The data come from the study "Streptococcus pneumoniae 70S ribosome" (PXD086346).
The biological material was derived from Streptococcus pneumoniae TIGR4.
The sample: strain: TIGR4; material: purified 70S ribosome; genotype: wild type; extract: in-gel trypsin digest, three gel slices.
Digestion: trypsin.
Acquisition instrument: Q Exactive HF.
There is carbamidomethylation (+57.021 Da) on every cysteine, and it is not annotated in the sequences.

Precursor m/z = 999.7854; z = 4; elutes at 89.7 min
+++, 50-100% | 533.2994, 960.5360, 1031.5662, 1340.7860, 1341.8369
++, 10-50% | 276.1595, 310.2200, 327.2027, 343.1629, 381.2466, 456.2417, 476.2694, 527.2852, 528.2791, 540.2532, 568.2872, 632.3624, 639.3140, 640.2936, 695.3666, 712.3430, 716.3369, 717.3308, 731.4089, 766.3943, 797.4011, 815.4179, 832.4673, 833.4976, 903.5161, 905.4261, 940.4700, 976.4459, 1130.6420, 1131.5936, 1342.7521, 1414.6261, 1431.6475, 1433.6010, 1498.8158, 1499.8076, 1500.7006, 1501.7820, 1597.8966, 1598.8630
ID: LNVEAGQEVTFNEVVLVGGENTVVGTPLVAGATVVGTVEK
Confidence in the match: 90%
PTMs: none
Formula: C176H291N45O60
Precursor mass error: +0.6 ppm
Bonds covered: 16 of 39
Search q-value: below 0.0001
Protein match: Large ribosomal subunit protein bL21 (rplU, Q97QU4)
Protein positions: 27-66
Protein's organism: Streptococcus pneumoniae
Neutral mass: 3995.112 Da
Annotated peaks: 276.1595: y2+ +EK, 476.2694: y4+ +TV, 533.2994: y5+ +G, 632.3624: y6+ +V, 832.4673: y8+ +TV, 903.5161: y9+ +A, 960.5360: y10+ +G, 1031.5662: y11+ +A, 1130.6420: y12+ +V, 1340.7860: y14+ +PL, 1597.8966: y17+ +VGT, 327.2027: b3+ +LNV, 456.2417: b4+ +E, 527.2852: b5+ +A, 940.4700: b9+, 1431.6475: b13+, 1414.6261: b13-NH3+, 343.1629: int NVE, 381.2466: int PLVA